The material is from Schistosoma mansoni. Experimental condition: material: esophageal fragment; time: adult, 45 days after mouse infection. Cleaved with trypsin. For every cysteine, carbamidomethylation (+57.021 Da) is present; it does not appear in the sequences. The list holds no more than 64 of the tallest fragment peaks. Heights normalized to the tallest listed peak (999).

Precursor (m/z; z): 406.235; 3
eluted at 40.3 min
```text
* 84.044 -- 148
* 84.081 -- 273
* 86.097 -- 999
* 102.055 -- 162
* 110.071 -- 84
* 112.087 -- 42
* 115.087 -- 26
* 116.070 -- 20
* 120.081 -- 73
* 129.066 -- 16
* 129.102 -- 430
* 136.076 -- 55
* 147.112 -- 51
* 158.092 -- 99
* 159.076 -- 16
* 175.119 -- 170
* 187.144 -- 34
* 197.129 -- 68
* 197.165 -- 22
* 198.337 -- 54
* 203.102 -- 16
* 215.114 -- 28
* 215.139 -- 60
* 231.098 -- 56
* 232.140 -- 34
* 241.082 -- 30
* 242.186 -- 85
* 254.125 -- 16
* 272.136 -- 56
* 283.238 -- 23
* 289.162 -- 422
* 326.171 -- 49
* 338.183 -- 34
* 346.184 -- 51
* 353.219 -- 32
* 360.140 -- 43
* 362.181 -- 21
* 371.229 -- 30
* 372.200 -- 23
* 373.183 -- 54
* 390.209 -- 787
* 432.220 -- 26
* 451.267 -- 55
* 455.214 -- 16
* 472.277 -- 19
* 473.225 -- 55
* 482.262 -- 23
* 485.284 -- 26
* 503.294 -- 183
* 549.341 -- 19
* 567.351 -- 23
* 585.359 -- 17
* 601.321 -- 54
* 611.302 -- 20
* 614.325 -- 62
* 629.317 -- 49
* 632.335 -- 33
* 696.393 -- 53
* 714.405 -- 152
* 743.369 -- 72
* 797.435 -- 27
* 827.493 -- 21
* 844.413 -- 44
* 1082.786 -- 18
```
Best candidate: LKLTEELTGGR - 98%
Theoretical neutral mass: 1215.6823 Da
Explained intensity: 76%
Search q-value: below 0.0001
Species: Schistosoma mansoni
Precursor neutral mass: 1215.683 Da
Order not fixed by the main ion series: L1-K2, L3-E5
Labelled peaks: 84.044 (imm. E-H2O), 84.081 (imm. K-NH3), 86.097 (imm. L/I), 102.055 (imm. E), 112.087 (imm. R-NH3), 158.092 (y1-NH3), 159.076 (internal TG), 175.119 (y1), 187.144 (internal LT-CO), 197.129 (internal LT-H2O), 203.102 (internal TE-CO), 215.114 (y2-NH3), 215.139 (internal LT), 231.098 (internal TE), 232.140 (y2), 242.186 (b2), 272.136 (y3-NH3), 289.162 (y3), 360.140 (internal TEE), 372.200 (y4-H2O), 373.183 (y4-NH3), 390.209 (y4), 472.277 (internal KLTE), 473.225 (internal LTEE), 485.284 (y5-H2O), 503.294 (y5), 567.351 (b5-H2O), 585.359 (b5), 614.325 (y6-H2O), 632.335 (y6), 696.393 (b6-H2O), 714.405 (b6), 743.369 (y7-H2O), 827.493 (b7), 844.413 (y8-H2O)